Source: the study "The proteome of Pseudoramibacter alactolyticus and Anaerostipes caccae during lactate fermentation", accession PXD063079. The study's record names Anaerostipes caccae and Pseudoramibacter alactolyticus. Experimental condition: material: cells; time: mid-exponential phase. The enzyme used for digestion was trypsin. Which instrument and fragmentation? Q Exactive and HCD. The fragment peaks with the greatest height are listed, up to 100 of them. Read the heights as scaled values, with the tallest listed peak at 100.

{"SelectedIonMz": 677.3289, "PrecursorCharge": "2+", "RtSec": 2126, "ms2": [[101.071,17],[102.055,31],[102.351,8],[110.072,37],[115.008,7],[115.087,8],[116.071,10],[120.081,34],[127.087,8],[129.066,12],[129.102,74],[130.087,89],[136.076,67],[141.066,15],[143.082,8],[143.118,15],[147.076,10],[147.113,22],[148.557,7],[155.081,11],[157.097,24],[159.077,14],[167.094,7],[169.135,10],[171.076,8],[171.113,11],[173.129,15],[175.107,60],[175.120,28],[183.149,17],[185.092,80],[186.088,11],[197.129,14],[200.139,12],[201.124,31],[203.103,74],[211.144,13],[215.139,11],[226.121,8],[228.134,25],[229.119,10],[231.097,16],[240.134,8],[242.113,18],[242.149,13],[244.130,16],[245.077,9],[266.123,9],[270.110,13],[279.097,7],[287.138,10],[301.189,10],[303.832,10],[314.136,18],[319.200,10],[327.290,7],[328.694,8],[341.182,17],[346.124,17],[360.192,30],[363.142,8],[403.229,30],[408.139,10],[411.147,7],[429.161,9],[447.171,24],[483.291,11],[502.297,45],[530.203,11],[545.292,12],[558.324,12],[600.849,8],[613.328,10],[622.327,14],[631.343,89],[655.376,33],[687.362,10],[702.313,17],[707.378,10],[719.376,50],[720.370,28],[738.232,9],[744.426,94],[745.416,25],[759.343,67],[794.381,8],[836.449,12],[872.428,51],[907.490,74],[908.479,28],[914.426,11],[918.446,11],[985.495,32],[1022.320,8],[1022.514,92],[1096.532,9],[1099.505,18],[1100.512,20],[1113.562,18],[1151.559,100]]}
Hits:
- TTEDYLEVVER: 99%
Mods: none
Elemental formula: C58H92N14O23
Calculated mass: 1352.6460 Da
Explained intensity: 41%
Cleavages seen: 8 of 10
Protein: Dihydroorotate dehydrogenase (pyrD, B0MGQ9)
Location: 103-113
Protein's organism: Anaerostipes caccae
Residues the ladder does not order: V9-E10
Peak labels: 175.120 (y1) | 403.229 (y3) | 502.297 (y4) | 631.343 (y5) | 744.426 (y6) | 907.490 (y7) | 1022.514 (y8) | 1151.559 (y9) | 203.103 (b2) | 447.171 (b4) | 287.138 (y2-NH3) | 613.328 (y5-H2O) | 185.092 (b2-H2O) | 314.136 (b3-H2O) | 429.161 (b4-H2O) | 175.107 (a2) | 346.124 (int TED) | 408.139 (int EDY) | 102.055 (imm E) | 136.076 (imm Y)